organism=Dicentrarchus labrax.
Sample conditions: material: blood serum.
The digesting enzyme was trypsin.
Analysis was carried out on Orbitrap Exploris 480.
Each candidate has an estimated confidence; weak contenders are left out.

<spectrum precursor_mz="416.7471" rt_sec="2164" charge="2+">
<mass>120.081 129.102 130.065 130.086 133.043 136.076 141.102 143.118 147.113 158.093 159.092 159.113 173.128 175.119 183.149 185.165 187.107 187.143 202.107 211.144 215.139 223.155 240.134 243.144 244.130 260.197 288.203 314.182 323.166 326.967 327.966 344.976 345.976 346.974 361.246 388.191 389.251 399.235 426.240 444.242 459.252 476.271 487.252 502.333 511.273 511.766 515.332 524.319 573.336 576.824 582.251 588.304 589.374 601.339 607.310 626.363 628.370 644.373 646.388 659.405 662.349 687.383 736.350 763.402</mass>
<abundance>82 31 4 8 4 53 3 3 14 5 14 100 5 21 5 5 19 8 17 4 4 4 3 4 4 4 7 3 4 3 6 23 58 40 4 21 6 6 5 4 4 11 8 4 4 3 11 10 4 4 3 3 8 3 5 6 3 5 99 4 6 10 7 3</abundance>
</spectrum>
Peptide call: SVGSLLTR
Confidence: 95%
Alternative assignments: -
PTMs: none | Calculated mass: 831.4814 Da | Explained intensity: 33% | Cleavages seen: 5 of 7 | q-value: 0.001 | Order taken from the database: S1-V2, L6-T7
Explained peaks: 175.119 [y1], 389.251 [y3], 502.333 [y4], 589.374 [y5], 646.388 [y6], 187.107 [b2], 244.130 [b3], 444.242 [b5], 158.093 [y1-NH3], 628.370 [y6-H2O], 426.240 [b5-H2O], 159.113 [a2]
Likely also present: KLDSYEVQLR/3 at m/z 417.56, with 288.203 [y2], 515.332 [y4], 607.310 [b5], 644.373 [y5], 736.350 [b6]